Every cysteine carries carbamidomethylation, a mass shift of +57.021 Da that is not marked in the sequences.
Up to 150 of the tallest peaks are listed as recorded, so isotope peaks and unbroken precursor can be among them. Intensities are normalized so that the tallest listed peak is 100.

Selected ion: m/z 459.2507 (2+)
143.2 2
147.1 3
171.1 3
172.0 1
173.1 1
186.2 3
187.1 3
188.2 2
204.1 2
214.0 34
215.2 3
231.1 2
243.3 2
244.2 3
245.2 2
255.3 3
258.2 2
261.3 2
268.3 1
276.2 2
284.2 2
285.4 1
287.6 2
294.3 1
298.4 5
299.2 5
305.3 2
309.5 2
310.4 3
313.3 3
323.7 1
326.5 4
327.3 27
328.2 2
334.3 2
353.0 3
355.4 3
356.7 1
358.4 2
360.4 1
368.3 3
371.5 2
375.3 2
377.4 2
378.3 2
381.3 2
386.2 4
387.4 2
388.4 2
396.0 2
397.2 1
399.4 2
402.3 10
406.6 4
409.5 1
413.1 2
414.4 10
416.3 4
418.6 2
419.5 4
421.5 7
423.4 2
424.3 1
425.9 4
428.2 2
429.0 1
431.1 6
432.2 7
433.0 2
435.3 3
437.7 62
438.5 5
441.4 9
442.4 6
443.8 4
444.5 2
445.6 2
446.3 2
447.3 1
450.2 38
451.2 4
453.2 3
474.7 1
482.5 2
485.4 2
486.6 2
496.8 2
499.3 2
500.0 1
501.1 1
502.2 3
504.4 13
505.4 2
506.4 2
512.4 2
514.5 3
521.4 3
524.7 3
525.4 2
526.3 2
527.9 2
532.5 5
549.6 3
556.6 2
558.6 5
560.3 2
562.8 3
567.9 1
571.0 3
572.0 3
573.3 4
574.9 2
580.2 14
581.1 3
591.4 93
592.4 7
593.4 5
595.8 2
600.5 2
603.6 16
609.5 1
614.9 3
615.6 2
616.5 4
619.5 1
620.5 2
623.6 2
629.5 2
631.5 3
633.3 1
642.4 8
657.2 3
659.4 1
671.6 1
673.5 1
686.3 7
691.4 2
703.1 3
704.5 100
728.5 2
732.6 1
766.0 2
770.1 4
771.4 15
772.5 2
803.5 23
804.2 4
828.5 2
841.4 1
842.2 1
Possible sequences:
#1 [Carbamyl]-AVISEVEK [high]
PTMs: carbamylation on the N-terminus
Matched intensity: 48%
Protein: Phosphoglucosamine mutase (glmM, O34824)
Residues: 392-399
Measured neutral mass: 916.487 Da
Order taken from the database: E5-V6
Peak identities: {"186.2": "a2", "214.0": "b2", "258.2": "y2-H2O", "327.3": "b3", "402.3": "y7(2+)", "414.4": "b4", "450.2": "p-H2O(2+)", "504.4": "y4", "505.4": "y4 13C", "573.3": "y5-H2O", "591.4": "y5", "592.4": "y5 13C", "642.4": "b6", "704.5": "y6", "771.4": "b7", "772.5": "b7 13C", "803.5": "y7"}

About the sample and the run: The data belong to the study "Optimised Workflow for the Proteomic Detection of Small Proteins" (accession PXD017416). In terms of species, the sample is from Bacillus subtilis subsp. subtilis str. 168. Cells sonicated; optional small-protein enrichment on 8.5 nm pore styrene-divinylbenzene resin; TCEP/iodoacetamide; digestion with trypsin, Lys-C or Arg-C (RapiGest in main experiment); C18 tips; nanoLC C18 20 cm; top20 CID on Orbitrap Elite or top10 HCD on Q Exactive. Experimental condition: strain: 168 trp+; material: cells; extract: Lys-C digest; method: LTQ Orbitrap Elite, CID. The proteins underwent trypsin digestion. The experiment used CID for fragmentation. Expect fragment mass errors of up to 0.5 m/z.